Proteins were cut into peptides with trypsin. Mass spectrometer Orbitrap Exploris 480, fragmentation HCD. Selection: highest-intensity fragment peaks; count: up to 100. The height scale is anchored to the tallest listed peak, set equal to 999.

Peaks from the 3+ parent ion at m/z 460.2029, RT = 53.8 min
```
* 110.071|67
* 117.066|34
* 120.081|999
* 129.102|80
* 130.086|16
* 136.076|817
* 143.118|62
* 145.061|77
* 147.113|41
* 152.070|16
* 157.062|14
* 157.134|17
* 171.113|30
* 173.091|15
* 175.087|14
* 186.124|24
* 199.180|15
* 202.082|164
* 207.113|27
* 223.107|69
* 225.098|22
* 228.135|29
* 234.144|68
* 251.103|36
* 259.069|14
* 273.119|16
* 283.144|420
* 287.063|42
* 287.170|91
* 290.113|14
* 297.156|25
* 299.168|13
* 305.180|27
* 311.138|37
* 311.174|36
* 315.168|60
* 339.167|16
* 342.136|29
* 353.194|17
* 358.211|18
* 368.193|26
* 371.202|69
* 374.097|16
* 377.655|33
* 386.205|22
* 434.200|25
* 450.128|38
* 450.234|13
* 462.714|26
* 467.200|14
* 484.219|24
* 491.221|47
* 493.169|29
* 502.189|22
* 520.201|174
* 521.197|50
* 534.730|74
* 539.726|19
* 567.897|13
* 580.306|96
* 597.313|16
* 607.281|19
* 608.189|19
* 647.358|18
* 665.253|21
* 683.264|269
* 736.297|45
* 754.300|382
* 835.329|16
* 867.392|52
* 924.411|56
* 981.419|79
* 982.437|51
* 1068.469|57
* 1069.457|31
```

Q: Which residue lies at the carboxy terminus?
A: Lysine, i.e. K.

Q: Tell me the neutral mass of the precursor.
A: 1377.587 Da, the result of (m/z minus 1.00728) times 3.

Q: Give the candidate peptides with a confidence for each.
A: FYSGGLAYC(+45.99)HSK [almost certain]

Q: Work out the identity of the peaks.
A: immonium F (120.081) | immonium Y (136.076) | a2 (283.144) | y6 (754.300) | y5 (683.264) | y4 (520.201) | internal-SGG (202.082) | y1-H2O (129.102) | y9 (981.419) | internal-SG (145.061) | y10 2+ (534.730) | y3 (371.202) | internal-YS-CO (223.107) | y2 (234.144) | immonium H (110.071) | internal-GL-CO (143.118) | internal-SGGL (315.168) | y10 (1068.469) | y8 (924.411) | y7 (867.392) | y9 2+ (491.221) | y6-H2O (736.297) | internal-C(+45.99)H (287.063) | y1 (147.113) | internal-YC(+45.99)H (450.128) | b2 (311.138) | internal-YS (251.103) | internal-SG-CO (117.066) | y6 2+ (377.655) | internal-GL (171.113) | y5 2+ (342.136) | internal-GGL (228.135) | y8 2+ (462.714) | y7 2+ (434.200) | y4-H2O (502.189) | internal-HS (225.098) | y5-H2O (665.253) | b6-H2O (607.281) | y3-H2O (353.194) | y1-NH3 (130.086) | internal-C(+45.99)HS (374.097) | internal-C(+45.99)H-CO (259.069)

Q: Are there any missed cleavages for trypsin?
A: Zero.

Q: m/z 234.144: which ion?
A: Peak m/z 234.144 -> y2: the last 2 residues (SK), charge 1+.

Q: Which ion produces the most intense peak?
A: Peak at m/z 120.081, assigned immonium F: the immonium ion of phenylalanine.